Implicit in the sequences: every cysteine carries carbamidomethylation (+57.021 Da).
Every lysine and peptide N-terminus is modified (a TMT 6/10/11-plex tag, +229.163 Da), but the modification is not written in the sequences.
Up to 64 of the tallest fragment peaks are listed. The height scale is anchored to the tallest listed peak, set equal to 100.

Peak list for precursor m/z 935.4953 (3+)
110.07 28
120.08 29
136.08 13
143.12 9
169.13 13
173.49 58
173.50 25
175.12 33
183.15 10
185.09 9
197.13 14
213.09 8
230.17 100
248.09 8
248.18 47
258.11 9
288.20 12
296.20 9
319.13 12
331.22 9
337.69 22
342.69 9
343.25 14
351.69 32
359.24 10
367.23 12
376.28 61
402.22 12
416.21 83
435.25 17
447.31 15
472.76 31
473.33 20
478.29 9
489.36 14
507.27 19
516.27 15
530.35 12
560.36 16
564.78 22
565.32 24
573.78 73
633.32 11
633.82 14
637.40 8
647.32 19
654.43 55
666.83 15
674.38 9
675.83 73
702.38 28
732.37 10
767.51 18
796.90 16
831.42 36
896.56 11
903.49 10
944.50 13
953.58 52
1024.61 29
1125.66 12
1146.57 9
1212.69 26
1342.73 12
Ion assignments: 110.07 -> H immonium, 120.08 -> F immonium, 169.13 -> int PV-28, 175.12 -> y1, 197.13 -> int PV, 230.17 -> tag ion, 258.11 -> int AGE, 288.20 -> y2, 296.20 -> int PVV, 331.22 -> b1, 342.69 -> b4-18^2+, 351.69 -> b4^2+, 359.24 -> y3, 367.23 -> int PVVA, 416.21 -> b5^2+, 472.76 -> b6^2+, 478.29 -> b2, 507.27 -> b7-18^2+, 516.27 -> b7^2+, 564.78 -> b8-18^2+, 565.32 -> b3, 573.78 -> b8^2+, 637.40 -> y6-17, 647.32 -> b9^2+, 654.43 -> y6, 666.83 -> b10-18^2+, 674.38 -> a4, 675.83 -> b10^2+, 702.38 -> b4, 732.37 -> b11^2+, 767.51 -> y7, 796.90 -> b12^2+, 831.42 -> b5, 896.56 -> y8, 944.50 -> b6, 953.58 -> y9, 1024.61 -> y10, 1125.66 -> y11, 1146.57 -> b8, 1212.69 -> y12
Candidate sequences: {"TFSHELSDFGLESTAGEIPVVAIR": "99%"}
Modified residues: only the fixed ones
Theoretical neutral mass: 2803.4595 Da
Mass error: +1.6 ppm
Matched intensity: 70%
Bond coverage: 21 of 23
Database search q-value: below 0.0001

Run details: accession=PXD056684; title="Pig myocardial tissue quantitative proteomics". Species sampled: Sus scrofa domesticus. Recorded for this sample: strain: Large White; material: myocardial tissue. Cleavage enzyme: trypsin. Acquired on Orbitrap Fusion with HCD.